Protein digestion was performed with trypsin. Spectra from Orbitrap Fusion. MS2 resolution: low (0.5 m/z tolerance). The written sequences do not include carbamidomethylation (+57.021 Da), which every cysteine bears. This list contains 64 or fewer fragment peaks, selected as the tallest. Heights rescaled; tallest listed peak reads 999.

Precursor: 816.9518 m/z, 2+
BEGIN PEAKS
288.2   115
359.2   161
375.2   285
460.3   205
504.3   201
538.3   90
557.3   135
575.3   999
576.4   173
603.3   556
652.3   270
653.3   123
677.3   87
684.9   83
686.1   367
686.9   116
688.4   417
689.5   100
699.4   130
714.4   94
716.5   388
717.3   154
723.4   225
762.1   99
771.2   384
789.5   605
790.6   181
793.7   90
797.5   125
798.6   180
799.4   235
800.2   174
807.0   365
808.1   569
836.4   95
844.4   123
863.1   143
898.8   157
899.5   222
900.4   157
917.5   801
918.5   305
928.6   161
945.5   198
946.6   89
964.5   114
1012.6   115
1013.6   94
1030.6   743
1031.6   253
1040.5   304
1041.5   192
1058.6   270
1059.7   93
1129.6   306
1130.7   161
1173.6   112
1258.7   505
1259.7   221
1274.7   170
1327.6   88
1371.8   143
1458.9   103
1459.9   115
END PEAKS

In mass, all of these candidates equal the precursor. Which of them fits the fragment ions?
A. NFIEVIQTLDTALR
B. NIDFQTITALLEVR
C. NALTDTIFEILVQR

Selected: A, NFIEVIQTLDTALR.

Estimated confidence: 99%
Fragment matches:
| m/z | ion |
|---|---|
| 288.2 | y2 |
| 359.2 | y3 |
| 460.3 | y4 |
| 575.3 | y5 |
| 688.4 | y6 |
| 789.5 | y7 |
| 917.5 | y8 |
| 1030.6 | y9 |
| 1129.6 | y10 |
| 1258.7 | y11 |
| 1371.8 | y12 |
| 375.2 | b3 |
| 504.3 | b4 |
| 603.3 | b5 |
| 716.5 | b6 |
| 844.4 | b7 |
| 945.5 | b8 |
| 1058.6 | b9 |
| 1173.6 | b10 |
| 1274.7 | b11 |
| 1458.9 | b13 |
| 557.3 | y5-18 |
| 899.5 | y8-18 |
| 1012.6 | y9-18 |
| 699.4 | b6-17 |
| 1040.5 | b9-18 |
| 808.1 | precursor-18(2+) |
| 576.4 | y5 iso1 |
| 689.5 | y6 iso1 |
| 717.3 | b6 iso1 |
| 790.6 | y7 iso1 |
| 900.4 | y8-18 iso1 |
| 918.5 | y8 iso1 |
| 946.6 | b8 iso1 |
| 1013.6 | y9-18 iso1 |
| 1031.6 | y9 iso1 |
| 1059.7 | b9 iso1 |
| 1130.7 | y10 iso1 |
| 1259.7 | y11 iso1 |
| 1459.9 | b13 iso1 |